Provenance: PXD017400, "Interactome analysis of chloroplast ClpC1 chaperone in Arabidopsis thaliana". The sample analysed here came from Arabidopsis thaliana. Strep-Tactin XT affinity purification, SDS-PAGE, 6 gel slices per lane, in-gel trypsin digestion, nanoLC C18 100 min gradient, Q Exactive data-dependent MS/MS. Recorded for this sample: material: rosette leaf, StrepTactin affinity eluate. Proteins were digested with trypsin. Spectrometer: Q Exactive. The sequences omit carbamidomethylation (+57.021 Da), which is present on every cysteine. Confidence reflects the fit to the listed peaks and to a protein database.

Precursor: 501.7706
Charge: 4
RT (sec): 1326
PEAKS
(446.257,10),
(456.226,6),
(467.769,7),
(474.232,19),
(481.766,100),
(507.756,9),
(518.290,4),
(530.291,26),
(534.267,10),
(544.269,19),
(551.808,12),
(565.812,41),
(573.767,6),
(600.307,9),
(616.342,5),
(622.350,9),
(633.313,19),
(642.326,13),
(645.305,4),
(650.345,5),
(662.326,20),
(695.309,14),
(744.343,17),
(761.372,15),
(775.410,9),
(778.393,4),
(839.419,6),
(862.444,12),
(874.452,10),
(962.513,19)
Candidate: ALQHLRENPALQDEIEK 90%
Mass error: +4.8 ppm | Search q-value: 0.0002 | Order not fixed by the main ion series: A1-N8, E14-K17
Peak assignments: 481.766 is b8++ | 518.290 is y4 | 530.291 is b9++ | 565.812 is b10++ | 622.350 is b11++ | 633.313 is y5 | 744.343 is y6-NH3 | 761.372 is y6 | 874.452 is y7 | 962.513 is b8